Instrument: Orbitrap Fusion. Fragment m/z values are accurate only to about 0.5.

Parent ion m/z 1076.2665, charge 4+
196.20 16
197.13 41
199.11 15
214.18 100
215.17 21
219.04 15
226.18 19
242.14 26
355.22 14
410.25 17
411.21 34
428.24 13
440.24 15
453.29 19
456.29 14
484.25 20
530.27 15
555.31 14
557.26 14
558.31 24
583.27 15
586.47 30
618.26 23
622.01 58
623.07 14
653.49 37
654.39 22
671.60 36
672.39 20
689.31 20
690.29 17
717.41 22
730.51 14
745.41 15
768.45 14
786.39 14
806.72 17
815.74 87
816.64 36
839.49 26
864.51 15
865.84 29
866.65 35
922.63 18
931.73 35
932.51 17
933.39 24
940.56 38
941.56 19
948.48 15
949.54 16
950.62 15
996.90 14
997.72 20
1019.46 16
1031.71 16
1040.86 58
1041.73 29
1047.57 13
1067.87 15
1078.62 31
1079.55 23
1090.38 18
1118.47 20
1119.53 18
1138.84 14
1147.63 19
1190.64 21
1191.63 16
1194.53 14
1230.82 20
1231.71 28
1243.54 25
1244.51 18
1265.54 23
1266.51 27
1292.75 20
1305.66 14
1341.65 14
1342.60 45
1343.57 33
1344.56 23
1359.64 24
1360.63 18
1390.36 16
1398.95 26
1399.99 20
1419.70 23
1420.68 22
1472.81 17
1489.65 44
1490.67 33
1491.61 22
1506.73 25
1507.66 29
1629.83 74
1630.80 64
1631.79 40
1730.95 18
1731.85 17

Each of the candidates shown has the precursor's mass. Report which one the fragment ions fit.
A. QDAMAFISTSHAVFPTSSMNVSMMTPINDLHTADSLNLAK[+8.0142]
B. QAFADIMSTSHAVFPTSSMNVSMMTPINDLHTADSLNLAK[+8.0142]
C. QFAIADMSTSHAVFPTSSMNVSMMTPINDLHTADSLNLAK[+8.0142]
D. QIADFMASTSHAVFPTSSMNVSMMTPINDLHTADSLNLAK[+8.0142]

Answer: D

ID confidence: secure, 99%
Peak assignments: 214.18 is a2+; 226.18 is y2+; 242.14 is b2+; 410.25 is b4-H2O+; 411.21 is b4-NH3+; 428.24 is b4+; 453.29 is y4+; 557.26 is b5-H2O+; 558.31 is b5-NH3+; 653.49 is y6+; 689.31 is b6-NH3+; 768.45 is y7+; 815.74 is y15++; 839.49 is y8+; 864.51 is b8+; 931.73 is y17++; 940.56 is y9+; 941.56 is y9+ M+1; 948.48 is b9-NH3+; 1040.86 is y19++; 1090.38 is y20++; 1190.64 is y11+; 1191.63 is y11+ M+1; 1243.54 is b12-NH3+ or y35+++; 1305.66 is y12+; 1342.60 is b13-NH3+; 1343.57 is b13-NH3+ M+1; 1359.64 is b13+; 1360.63 is b13+ M+1; 1398.95 is y26++; 1419.70 is y13+; 1420.68 is y13+ M+1; 1506.73 is b14+; 1629.83 is y15+; 1630.80 is y15+ M+1; 1730.95 is y16+; 1731.85 is y16+ M+1